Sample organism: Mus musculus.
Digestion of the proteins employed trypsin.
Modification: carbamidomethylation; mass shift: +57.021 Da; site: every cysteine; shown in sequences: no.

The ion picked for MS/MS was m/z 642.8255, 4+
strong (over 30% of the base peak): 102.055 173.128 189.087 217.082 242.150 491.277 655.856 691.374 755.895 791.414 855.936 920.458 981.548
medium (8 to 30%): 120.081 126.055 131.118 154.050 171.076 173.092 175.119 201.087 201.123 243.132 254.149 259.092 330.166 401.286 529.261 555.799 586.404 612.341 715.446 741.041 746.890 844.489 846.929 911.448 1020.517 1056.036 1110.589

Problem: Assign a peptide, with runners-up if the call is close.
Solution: SELQASLEEAEASLEHEEGKILR
Probability correct: 99%
Other candidates: none close

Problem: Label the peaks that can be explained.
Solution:
m/z 217.082: b2
m/z 691.374: y12²⁺
m/z 791.414: y14²⁺
m/z 189.087: a2
m/z 655.856: y11²⁺
m/z 755.895: y13²⁺
m/z 855.936: y15²⁺
m/z 102.055: Imm-E
m/z 920.458: y16²⁺
m/z 242.150: int LQ
m/z 981.548: y8
m/z 491.277: y8²⁺
m/z 173.128: int SL-CO
m/z 844.489: y7
m/z 330.166: b3
m/z 746.890: y13-H2O²⁺
m/z 201.087: int EA
m/z 175.119: y1
m/z 715.446: y6
m/z 201.123: int SL
m/z 1056.036: y19²⁺
m/z 1110.589: y9
m/z 612.341: y10²⁺
m/z 846.929: y15-H2O²⁺
m/z 911.448: y16-H2O²⁺
m/z 555.799: y9²⁺
m/z 586.404: y5
m/z 243.132: int EL
m/z 1020.517: y18²⁺
m/z 529.261: b5
m/z 259.092: int EE
m/z 401.286: y3
m/z 173.092: int EA-CO